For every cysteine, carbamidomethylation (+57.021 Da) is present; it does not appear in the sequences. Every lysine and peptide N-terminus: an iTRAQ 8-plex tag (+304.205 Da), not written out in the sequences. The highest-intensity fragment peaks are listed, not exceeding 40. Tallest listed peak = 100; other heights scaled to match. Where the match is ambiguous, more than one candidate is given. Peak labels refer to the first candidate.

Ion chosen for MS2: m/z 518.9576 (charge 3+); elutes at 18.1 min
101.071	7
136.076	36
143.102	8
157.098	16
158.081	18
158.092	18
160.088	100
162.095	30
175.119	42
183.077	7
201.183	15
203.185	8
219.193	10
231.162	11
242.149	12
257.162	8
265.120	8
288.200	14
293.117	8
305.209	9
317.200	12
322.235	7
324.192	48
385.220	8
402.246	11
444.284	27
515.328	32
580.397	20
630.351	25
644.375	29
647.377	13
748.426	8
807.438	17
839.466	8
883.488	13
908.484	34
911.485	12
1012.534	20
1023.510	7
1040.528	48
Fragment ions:
m/z 175.12: y1 +R
m/z 402.25: y3 +QV
m/z 515.33: y4 +L
m/z 644.38: y5 +E
m/z 807.44: y6 +Y
m/z 908.48: y7 +T
m/z 1023.51: y8 +D
m/z 231.16: b1²⁺ +R
m/z 647.38: b3 +AD
m/z 324.19: b3²⁺
m/z 748.43: b4 +T
m/z 911.49: b5 +Y
m/z 1040.53: b6 +E
m/z 158.09: y1-NH3
m/z 257.16: y2-NH3
m/z 385.22: y3-NH3
m/z 630.35: b3-NH3
m/z 883.49: a5
m/z 1012.53: a6
m/z 242.15: LQ internal
m/z 265.12: TY internal
m/z 101.07: imm(Q)
m/z 136.08: imm(Y)
Sequence: RADTYELQVR [good]
Calculated monoisotopic mass: 1553.8469 Da; Precursor error: +2.6 ppm; Explained intensity: 60%; Bonds covered: 8 of 9; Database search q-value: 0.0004; Protein: Dolichyl-diphosphooligosaccharide--protein glycosyltransferase subunit MAGT1 (Magt1, Q9CQY5); Protein's organism: Mus musculus; Neutral mass: 1553.851 Da; Order not shown by the fragments: Q8-V9

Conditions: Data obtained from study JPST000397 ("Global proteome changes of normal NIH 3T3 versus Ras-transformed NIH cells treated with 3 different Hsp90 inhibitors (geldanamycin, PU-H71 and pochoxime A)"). The material is from Mus musculus. Sample conditions: material: cultured fibroblast cells; time: 24 h treatment; medium: DMEM with 10% fetal bovine serum; mixed in run: normal NIH-3T3 and Ras-transformed NIH-3T3 cells treated with vehicle (DMSO), geldanamycin, PU-H71 or pochoxime A. Proteolysis was carried out with trypsin. Recorded on TripleTOF 5600.